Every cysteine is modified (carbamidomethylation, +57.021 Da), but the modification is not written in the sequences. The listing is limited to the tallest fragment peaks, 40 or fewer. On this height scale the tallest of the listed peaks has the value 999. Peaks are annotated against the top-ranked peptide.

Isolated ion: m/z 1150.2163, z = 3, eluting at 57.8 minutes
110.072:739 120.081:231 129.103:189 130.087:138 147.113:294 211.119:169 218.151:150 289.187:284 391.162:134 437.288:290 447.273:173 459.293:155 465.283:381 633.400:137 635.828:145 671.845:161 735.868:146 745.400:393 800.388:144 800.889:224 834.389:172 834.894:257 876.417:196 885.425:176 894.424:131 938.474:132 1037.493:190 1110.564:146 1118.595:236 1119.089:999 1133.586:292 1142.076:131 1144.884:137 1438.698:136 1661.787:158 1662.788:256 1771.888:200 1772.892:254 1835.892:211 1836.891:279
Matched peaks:
- y1, 147.113
- y2, 218.151
- y3, 289.187
- y5, 459.293
- y15, 1661.787
- b4, 391.162
- b7, 745.400
- b11, 1133.586
- b12^2, 635.828
- b14^2, 735.868
- b15^2, 800.388
- b17^2, 894.424
- y1-H2O, 129.103
- y1-NH3, 130.087
- b16-H2O^2, 834.894
- b17-H2O^2, 885.425
- immonium H, 110.072
- immonium F, 120.081
- b15^2 M+1, 800.889
- y15 M+1, 1662.788
Putative peptide: N[+0.9840]GFAVVRPPGHHAEESTPMGFCYFNSVAVAAK, 85%; else something unlisted, 15%
Mods: deamidation on N1 | Calculated monoisotopic mass: 3447.6129 Da | Error: +4.1 ppm | Matched intensity: 50% | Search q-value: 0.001 | Protein: Histone deacetylase 4 (HDAC4, P56524) | Location: 792-823 | Protein's organism: Homo sapiens

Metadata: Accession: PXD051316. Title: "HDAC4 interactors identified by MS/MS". Sampled organism(s): Homo sapiens. Conditions of this sample: strain: SK-LMS-1; material: cell lysate; genotype: HDAC4-GFP expression; treatment: HDAC4-GFP pull-down (GFP-Trap beads); extract: immunoprecipitate, in-gel trypsin digest; method: nano LC-MS/MS, Top20 data-dependent acquisition. Cleavage enzyme: trypsin. Fragmented by HCD.